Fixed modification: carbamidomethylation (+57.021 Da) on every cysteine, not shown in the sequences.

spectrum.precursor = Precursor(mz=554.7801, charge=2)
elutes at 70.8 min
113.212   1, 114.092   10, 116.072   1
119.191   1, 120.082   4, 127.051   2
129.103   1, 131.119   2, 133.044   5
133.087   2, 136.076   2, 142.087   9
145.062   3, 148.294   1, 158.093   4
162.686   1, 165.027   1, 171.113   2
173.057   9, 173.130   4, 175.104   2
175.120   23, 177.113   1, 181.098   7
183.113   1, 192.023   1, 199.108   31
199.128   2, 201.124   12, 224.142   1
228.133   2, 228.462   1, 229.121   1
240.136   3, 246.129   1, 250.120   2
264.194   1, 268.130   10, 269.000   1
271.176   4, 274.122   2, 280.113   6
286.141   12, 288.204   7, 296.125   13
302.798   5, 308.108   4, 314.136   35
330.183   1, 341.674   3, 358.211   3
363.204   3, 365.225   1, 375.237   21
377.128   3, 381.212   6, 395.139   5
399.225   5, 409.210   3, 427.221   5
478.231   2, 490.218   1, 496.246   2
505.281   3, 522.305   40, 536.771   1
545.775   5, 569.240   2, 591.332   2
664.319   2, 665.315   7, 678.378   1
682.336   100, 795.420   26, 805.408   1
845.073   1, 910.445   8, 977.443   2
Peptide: (fo)-LGDICFSLR (probable, 85%)
Chemical formula: C48H77N13O15S
Calculated mass: 1107.5383 Da
Precursor error: +6.6 ppm
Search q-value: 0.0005
Precursor neutral mass: 1107.546 Da
Interpreted peaks: 175.12 = y1, 288.20 = y2, 375.24 = y3, 522.31 = y4, 682.34 = y5, 341.67 = y5^2, 795.42 = y6, 910.45 = y7, 142.09 = b1, 199.11 = b2, 314.14 = b3, 427.22 = b4, 158.09 = y1-NH3, 271.18 = y2-NH3, 358.21 = y3-NH3, 505.28 = y4-NH3, 665.32 = y5-NH3, 181.10 = b2-H2O, 296.13 = b3-H2O, 409.21 = b4-H2O, 569.24 = b5-H2O, 114.09 = a1, 171.11 = a2, 286.14 = a3, 399.23 = a4, 545.78 = precursor-H2O^2, 145.06 = GD-CO internal, 173.06 = GD internal, 173.13 = SL-CO internal, 183.11 = SL-H2O internal, 201.12 = SL internal, 229.12 = DI internal, 246.13 = IC-CO internal, 274.12 = IC internal, 280.11 = CF-CO internal, 308.11 = CF internal, 377.13 = CFS-H2O internal, 395.14 = CFS internal, 120.08 = imm. F, 133.04 = imm. C(cam)

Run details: Species listed for the study: Mus musculus and Rattus norvegicus. enzyme=trypsin. Acquired with HCD fragmentation.